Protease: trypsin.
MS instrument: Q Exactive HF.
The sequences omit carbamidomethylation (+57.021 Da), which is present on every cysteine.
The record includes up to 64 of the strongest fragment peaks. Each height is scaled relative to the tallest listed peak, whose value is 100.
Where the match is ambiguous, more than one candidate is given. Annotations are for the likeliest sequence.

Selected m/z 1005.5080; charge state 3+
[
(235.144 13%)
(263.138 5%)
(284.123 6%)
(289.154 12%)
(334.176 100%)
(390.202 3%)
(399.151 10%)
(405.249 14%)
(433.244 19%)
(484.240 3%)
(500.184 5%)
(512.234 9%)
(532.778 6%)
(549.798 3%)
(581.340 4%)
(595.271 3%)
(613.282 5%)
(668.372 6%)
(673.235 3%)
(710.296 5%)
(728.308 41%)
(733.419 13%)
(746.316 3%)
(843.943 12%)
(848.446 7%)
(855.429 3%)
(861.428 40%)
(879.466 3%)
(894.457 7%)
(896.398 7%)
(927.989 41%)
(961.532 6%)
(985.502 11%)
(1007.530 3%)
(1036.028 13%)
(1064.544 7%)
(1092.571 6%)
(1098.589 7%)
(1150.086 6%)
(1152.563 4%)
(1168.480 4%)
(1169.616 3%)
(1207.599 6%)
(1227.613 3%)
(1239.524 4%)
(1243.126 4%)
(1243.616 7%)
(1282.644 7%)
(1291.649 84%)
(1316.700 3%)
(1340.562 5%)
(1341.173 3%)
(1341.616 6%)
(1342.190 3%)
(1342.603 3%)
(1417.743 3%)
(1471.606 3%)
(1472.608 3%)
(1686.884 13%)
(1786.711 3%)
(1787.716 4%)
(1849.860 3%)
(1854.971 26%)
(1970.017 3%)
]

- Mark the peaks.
  334.176: b3 | 1291.649: y25++ | 927.989: y18++ | 1854.971: y18 | 433.244: b4 | 405.249: a4 | 1036.028: y20++ | 235.144: internal-VY-CO | 733.419: y7 | 1686.884: y16 | 843.943: y16++ | 985.502: y19++ | 399.151: internal-PADD | 512.234: internal-PADDL | 848.446: y8 | 1098.589: y10 | 1282.644: y25-H2O++ | 894.457: y26+++ | 1092.571: y21++ | 961.532: y9 | 284.123: internal-PAD | 1150.086: y22++ | 1207.599: y23++ | 613.282: internal-PADDLT | 263.138: internal-VY | 1243.126: y24++ | 1169.616: y11 | 1316.700: y12 | 1417.743: y13 | 1970.017: y19 | 879.466: y17++ | 1341.173: y26++ | 549.798: y10++

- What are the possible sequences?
  1. AVYVPADDLTDPAPATTFAHLDGTTVLSR (0.99)